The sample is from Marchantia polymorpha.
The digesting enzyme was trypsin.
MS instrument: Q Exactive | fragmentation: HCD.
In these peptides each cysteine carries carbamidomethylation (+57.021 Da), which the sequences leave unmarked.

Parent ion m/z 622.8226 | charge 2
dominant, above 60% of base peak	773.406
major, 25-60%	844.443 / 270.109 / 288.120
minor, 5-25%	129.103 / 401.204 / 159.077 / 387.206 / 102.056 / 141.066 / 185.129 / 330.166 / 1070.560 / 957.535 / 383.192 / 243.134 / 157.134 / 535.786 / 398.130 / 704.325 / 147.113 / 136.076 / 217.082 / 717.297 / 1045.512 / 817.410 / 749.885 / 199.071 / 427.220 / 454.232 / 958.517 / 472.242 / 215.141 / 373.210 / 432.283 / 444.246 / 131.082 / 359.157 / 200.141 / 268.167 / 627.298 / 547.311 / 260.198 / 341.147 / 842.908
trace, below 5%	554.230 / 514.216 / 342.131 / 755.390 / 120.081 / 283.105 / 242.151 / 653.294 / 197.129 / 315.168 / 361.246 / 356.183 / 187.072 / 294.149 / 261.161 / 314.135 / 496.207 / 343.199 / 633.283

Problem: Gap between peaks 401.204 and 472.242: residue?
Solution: Gap of 71.038 observed, consistent with residue mass 71.037 for alanine (A).

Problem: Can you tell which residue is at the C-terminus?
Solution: K = lysine.

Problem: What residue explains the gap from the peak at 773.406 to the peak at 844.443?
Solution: The gap comes to 71.037. The residue that fits is alanine (A), residue mass 71.037.

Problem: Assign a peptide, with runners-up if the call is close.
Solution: ASELAPEDATLK 0.99

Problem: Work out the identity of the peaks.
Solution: 102.056 imm(E) | 129.103 y1-H2O | 131.082 a2 | 141.066 b2-H2O | 147.113 y1 | 157.134 LA-CO internal | 159.077 b2 | 185.129 LA internal | 187.072 DA internal | 197.129 TL-H2O internal | 199.071 SE-H2O internal | 215.141 TL internal | 217.082 SE internal | 243.134 EL internal | 260.198 y2 | 270.109 b3-H2O | 288.120 b3 | 330.166 y6-NH3^2 | 342.131 PED internal | 361.246 y3 | 373.210 a4 | 383.192 b4-H2O | 387.206 y7^2 | 401.204 b4 | 432.283 y4 | 444.246 a5 | 454.232 b5-H2O | 472.242 b5 | 514.216 PEDAT internal | 547.311 y5 | 627.298 PEDATL internal | 755.390 y7-H2O | 773.406 y7 | 844.443 y8 | 957.535 y9

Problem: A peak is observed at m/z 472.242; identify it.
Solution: What appears at m/z 472.242 is b5, namely the first 5 residues (ASELA), charge 1+.

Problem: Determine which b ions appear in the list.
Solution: b2, b3, b4 and b5.

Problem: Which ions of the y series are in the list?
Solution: y1, y2, y3, y4, y5, y7, y8 and y9.